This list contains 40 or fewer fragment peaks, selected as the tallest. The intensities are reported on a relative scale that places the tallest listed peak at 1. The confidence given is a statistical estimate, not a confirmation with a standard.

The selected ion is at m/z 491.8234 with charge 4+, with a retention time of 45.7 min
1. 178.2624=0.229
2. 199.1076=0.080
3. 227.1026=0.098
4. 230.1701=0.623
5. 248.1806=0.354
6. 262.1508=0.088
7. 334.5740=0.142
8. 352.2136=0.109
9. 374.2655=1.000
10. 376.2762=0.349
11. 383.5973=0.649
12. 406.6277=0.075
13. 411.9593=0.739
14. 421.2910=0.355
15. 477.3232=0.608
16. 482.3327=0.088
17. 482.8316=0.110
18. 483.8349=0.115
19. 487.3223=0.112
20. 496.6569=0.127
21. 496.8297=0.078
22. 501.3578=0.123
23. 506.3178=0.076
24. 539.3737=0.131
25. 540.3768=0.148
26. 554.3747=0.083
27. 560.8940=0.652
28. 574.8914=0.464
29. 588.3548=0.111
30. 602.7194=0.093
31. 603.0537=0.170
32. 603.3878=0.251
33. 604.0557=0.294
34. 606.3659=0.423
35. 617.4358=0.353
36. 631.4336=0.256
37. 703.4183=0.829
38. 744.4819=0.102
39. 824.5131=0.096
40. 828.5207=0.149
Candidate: (+229.16)-K(+229.16)K(+229.16)GFLPETK(+229.16) - 99%
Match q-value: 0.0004
Observed mass: 1963.264 Da
Stretches of unproven order: K1-G3
Labelled peaks: {"y1": 376.2762, "y2": 477.3232, "y3": 606.3659, "y4": 703.4183, "y4++": 352.2136, "b3++": 501.3578, "b3+++": 334.5740, "b4++": 574.8914, "b4+++": 383.5973, "b5++": 631.4336, "b5+++": 421.2910, "b7++": 744.4819, "b7+++": 496.6569, "y3-H2O": 588.3548, "prec-H2O++++": 487.3223, "internal PE-CO": 199.1076, "internal PE": 227.1026, "whole tag": 230.1701}

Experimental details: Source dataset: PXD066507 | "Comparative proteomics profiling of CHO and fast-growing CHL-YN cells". The sample analysed here came from Cricetulus griseus. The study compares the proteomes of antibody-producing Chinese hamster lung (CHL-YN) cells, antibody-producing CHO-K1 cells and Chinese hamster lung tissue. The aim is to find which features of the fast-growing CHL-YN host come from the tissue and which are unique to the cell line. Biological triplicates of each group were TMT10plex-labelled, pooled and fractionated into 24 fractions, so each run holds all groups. Sample conditions: tmt channels: CHO-K1-IgG cells, CHL-YN-IgG cells, lung tissue (triplicates); fraction: 23. The proteins underwent trypsin digestion. Acquisition: HCD on Orbitrap Fusion Lumos.